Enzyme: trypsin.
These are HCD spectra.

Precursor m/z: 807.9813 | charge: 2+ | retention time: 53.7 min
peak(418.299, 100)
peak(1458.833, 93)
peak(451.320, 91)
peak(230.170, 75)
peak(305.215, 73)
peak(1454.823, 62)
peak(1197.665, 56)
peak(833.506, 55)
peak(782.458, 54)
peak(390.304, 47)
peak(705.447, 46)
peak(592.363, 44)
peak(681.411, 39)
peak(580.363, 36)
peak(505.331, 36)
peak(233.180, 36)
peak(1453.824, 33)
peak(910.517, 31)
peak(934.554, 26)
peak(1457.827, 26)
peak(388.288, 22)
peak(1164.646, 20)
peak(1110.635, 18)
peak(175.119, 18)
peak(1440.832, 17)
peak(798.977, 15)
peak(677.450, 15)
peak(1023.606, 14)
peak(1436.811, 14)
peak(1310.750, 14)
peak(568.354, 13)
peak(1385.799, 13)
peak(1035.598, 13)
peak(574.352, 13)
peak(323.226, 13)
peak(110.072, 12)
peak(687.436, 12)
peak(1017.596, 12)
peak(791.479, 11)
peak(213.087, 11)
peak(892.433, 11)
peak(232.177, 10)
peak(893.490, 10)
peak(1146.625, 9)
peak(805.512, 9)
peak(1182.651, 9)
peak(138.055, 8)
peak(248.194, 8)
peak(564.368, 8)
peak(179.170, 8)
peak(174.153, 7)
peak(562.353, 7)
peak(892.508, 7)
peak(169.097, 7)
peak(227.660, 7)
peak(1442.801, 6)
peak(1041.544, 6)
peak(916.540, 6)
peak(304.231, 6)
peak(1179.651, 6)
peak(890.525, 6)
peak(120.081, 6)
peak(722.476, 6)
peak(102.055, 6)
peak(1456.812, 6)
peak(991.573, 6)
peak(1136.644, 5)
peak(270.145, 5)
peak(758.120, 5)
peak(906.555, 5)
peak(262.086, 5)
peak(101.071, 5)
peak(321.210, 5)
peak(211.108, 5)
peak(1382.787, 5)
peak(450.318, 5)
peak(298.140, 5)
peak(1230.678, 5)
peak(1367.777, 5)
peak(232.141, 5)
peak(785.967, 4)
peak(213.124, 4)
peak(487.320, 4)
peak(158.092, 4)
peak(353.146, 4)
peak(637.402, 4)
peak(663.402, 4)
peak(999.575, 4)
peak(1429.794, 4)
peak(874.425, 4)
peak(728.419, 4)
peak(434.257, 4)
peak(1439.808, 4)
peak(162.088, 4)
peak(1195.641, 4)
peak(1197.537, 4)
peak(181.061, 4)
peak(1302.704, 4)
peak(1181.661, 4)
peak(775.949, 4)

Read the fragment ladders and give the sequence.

The neutral mass is 1613.948 Da for the 2+ precursor at m/z 807.9813.

From the C-terminus, the y series, with water plus one proton (19.018) as its origin:
y1 451.320: +432.302 = K(+304.21)
y2 580.363: +129.043 = E
y3 681.411: +101.048 = T
y4 782.458: +101.047 = T
y5 910.517: +128.059 = Q
y6 1023.606: +113.089 = L/I
y7 1110.635: +87.029 = S
y8 1197.665: +87.030 = S
Remaining mass between the last y ion and MH+: 417.29 = L/I with the terminal +304.21

Beginning at a proton (1.007), read the b ions from the N-terminus:
b1 418.299: +417.292 = L/I with the terminal +304.21
b2 505.331: +87.032 = S
b3 592.363: +87.032 = S
b4 705.447: +113.084 = L/I
b5 833.506: +128.059 = Q
b6 934.554: +101.048 = T
b7 1035.598: +101.044 = T
b8 1164.646: +129.048 = E
Taking water and the last b ion from MH+ leaves 432.30 = K(+304.21)

With a calculated mass of 1613.949 Da, [TMTpro]-ISSLQTTEK[TMTpro] is the matched peptide. The masses do not tell L from I, so that choice is not read from the ladders.

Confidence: 0.99
Ion assignments: 451.32 is y1 | 580.36 is y2 | 681.41 is y3 | 782.46 is y4 | 910.52 is y5 | 1023.61 is y6 | 1110.64 is y7 | 1197.67 is y8 | 418.30 is b1 | 505.33 is b2 | 592.36 is b3 | 705.45 is b4 | 833.51 is b5 | 934.55 is b6 | 1035.60 is b7 | 1164.65 is b8 | 562.35 is y2-H2O | 663.40 is y3-H2O | 892.51 is y5-H2O | 893.49 is y5-NH3 | 1179.65 is y8-H2O | 487.32 is b2-H2O | 574.35 is b3-H2O | 687.44 is b4-H2O | 916.54 is b6-H2O | 1017.60 is b7-H2O | 1146.63 is b8-H2O | 390.30 is a1 | 564.37 is a3 | 677.45 is a4 | 805.51 is a5 | 906.56 is a6 | 1136.64 is a8 | 798.98 is parent-H2O^2+ | 101.07 is immonium Q | 102.06 is immonium E | 305.22 is cleaved tag